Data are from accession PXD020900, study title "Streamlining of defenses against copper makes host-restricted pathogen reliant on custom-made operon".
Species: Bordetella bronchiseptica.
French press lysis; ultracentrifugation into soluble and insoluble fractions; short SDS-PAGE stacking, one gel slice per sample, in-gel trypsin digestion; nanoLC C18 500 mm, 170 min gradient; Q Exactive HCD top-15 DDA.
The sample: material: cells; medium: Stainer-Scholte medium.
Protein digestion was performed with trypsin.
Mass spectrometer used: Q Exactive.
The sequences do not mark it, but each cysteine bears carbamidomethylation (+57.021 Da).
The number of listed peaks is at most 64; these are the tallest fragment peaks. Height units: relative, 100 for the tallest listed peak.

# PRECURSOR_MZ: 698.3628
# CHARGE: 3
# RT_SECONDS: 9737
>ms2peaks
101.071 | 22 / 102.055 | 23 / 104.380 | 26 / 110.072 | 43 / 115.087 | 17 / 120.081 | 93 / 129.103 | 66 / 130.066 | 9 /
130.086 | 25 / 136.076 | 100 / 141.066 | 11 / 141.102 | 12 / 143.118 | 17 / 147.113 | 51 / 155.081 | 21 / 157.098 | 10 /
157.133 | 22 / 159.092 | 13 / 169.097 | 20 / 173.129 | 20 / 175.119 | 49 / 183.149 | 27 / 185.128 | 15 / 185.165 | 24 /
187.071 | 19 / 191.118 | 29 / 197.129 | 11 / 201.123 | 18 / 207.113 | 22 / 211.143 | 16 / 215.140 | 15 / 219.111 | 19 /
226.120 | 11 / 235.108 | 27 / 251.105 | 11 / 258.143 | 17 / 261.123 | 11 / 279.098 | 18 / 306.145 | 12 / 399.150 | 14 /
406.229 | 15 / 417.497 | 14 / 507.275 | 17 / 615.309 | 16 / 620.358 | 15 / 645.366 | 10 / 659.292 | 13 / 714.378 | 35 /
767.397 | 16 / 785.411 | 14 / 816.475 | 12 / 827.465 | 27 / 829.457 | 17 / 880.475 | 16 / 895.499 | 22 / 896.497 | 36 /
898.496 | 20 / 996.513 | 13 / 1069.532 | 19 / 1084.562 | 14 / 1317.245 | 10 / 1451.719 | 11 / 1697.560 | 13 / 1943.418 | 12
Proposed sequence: ISREEVLAADELM[+15.9949]LTSATK - 99%
Mods: oxidation on M13; Chemical formula: C88H153N23O33S; Calculated monoisotopic mass: 2092.0722 Da; Precursor mass error: -2.7 ppm; Matched intensity: 28%; Bonds covered: 12 of 18; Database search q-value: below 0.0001; Source protein: Probable class IV aminotransferase (BB0169, A0A0H3LNS1); Position in protein: 260-278; Protein's organism: Bordetella bronchiseptica; Precursor neutral mass: 2092.067 Da; Order not shown by the fragments: I1-S2, R3-E5, A9-D10, S16-T18
Annotated peaks: 102.055 is immonium E, 129.103 is y1-H2O, 130.086 is y1-NH3, 147.113 is y1, 173.129 is a2, 201.123 is b2, 406.229 is y4, 507.275 is y5, 615.309 is b5, 620.358 is y6, 714.378 is b6, 767.397 is y7, 827.465 is b7, 880.475 is y8, 898.496 is b8, 1084.562 is b10